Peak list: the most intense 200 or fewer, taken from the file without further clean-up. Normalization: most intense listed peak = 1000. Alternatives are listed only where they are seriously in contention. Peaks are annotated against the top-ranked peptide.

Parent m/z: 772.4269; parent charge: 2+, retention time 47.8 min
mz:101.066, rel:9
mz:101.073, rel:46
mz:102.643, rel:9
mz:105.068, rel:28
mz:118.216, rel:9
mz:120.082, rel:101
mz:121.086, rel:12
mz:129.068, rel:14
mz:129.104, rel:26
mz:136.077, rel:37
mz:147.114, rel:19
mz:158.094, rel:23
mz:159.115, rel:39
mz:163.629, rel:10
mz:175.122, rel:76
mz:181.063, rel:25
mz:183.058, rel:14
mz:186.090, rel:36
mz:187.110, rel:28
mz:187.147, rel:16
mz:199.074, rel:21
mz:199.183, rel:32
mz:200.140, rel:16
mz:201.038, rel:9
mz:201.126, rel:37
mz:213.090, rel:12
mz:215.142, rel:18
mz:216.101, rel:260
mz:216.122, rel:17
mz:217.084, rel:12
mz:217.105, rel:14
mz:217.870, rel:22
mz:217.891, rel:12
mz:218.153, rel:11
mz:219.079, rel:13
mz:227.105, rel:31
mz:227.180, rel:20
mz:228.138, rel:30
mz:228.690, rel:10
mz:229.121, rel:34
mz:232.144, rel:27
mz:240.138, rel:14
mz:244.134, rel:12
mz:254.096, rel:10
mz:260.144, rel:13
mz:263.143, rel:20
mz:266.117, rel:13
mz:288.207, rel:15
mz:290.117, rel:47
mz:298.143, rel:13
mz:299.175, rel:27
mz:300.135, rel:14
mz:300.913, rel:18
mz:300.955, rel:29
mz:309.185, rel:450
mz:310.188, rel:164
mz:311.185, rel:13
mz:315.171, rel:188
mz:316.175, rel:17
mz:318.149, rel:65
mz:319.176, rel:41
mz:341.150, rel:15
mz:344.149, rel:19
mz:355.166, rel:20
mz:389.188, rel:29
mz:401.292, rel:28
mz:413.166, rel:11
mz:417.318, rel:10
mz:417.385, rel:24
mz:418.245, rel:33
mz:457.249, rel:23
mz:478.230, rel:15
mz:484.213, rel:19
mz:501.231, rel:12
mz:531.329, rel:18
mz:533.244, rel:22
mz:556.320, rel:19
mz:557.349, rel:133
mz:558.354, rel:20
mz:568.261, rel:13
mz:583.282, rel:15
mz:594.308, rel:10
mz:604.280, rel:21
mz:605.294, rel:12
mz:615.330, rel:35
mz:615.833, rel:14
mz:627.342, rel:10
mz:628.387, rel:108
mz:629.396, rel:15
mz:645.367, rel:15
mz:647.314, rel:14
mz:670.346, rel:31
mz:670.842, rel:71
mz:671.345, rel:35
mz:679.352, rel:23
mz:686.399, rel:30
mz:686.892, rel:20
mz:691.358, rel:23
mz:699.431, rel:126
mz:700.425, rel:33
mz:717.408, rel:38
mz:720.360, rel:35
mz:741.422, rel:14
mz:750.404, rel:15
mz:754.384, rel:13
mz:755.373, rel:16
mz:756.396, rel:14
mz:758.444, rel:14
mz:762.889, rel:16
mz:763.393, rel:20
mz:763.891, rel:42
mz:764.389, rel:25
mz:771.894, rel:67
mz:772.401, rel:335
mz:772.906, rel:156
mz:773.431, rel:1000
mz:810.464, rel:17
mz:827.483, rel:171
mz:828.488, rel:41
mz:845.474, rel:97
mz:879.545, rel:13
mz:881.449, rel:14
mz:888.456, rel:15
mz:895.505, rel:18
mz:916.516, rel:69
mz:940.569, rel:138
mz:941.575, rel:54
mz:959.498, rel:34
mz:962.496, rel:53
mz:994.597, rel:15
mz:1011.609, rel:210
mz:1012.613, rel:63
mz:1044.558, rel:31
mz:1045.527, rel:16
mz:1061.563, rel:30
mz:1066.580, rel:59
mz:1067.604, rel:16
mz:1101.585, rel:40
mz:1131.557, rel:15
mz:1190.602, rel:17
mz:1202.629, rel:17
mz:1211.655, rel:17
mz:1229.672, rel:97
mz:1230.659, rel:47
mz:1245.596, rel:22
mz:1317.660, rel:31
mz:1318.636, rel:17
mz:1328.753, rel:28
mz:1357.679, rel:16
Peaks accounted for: 101.07 imm Q; 158.09 y1-NH3; 175.12 y1; 199.07 b2-NH3; 216.10 b2; 217.11 b2 iso1; 240.14 AAP internal; 288.21 y2; 298.14 b3-NH3; 315.17 b3; 316.18 b3 iso1; 389.19 VW[Dioxidation]A internal; 533.24 b4; 557.35 y5; 558.35 y5 iso1; 604.28 b5; 628.39 y6; 699.43 y7; 810.46 y8-NH3; 827.48 y8; 828.49 y8 iso1; 940.57 y9; 941.58 y9 iso1; 1011.61 y10; 1012.61 y10 iso1; 1229.67 y11; 1328.75 y12
Peptide: SQVW[Dioxidation]ALQAAPTALR
Estimated confidence: 0.90
Mods: dioxidation on W4
Monoisotopic mass: 1542.8154 Da
Error: +15.4 ppm
Share of listed intensity explained: 28%
Backbone bonds with an ion: 10 of 13
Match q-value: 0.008
Protein match: 2,3-butanediol dehydrogenase, S-alcohol forming, (S)-acetoin-specific (C122C_1920, A0A9Q3XTX1)
Location: 114-127
Neutral mass: 1542.839 Da
Order taken from the database: S1-Q2, P10-A12

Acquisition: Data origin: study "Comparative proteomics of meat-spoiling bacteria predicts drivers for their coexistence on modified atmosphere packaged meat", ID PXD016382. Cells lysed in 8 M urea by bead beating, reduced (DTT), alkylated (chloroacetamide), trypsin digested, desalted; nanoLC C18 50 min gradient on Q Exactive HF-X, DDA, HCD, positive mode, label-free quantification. Conditions of this sample: material: bacterial cells; medium: meat simulation medium; time: exponential growth phase. The proteins underwent trypsin digestion. Spectra were recorded on Q Exactive HF-X using HCD fragmentation.